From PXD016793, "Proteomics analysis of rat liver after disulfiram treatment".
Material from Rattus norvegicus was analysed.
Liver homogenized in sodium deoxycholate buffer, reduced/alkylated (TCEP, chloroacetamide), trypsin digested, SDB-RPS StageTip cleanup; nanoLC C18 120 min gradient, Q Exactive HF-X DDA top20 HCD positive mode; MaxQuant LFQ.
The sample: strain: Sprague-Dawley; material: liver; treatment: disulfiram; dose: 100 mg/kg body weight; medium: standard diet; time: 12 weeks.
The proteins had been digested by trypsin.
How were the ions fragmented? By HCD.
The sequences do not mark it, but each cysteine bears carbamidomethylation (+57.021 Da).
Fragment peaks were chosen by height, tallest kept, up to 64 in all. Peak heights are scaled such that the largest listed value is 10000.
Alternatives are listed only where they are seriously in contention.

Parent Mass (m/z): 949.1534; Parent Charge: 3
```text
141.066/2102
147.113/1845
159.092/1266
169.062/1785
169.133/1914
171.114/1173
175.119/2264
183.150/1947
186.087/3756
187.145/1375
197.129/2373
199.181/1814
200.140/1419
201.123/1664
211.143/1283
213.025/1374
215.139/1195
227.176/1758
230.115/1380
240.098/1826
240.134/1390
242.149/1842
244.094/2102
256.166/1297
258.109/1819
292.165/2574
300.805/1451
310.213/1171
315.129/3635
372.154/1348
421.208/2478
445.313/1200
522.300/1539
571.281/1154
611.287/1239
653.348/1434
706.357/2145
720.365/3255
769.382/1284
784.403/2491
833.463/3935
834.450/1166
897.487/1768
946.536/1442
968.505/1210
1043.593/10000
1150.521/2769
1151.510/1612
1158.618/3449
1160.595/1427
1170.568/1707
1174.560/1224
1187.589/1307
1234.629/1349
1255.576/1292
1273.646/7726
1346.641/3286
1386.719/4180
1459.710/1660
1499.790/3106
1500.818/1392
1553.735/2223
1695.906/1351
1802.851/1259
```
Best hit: YKEWVDQNSPVLLDDPILCDVAKK (prob. 99%)
Formula: C128H201N31O40S; Monoisotopic mass: 2844.4368 Da; Explained intensity: 58%; Bonds covered: 14 of 23; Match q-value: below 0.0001
Labelled peaks: {"y1": 147.113, "imm. W": 159.092, "int PV-CO": 169.133, "int VA": 171.114, "int PI-CO": 183.150, "int PV": 197.129, "int LL-CO": 199.181, "int AK": 200.140, "int PI": 211.143, "int LL": 227.176, "int DQ": 244.094, "b2": 292.165, "int PVL": 310.213, "b3": 421.208, "y4": 445.313, "y9++": 522.300, "int PVLLDD": 653.348, "b5": 706.357, "y6": 720.365, "y7": 833.463, "y8": 946.536, "y9": 1043.593, "b9": 1150.521, "y10": 1158.618, "y11": 1273.646, "b11": 1346.641, "y12": 1386.719, "b12": 1459.710, "y13": 1499.790, "b15": 1802.851}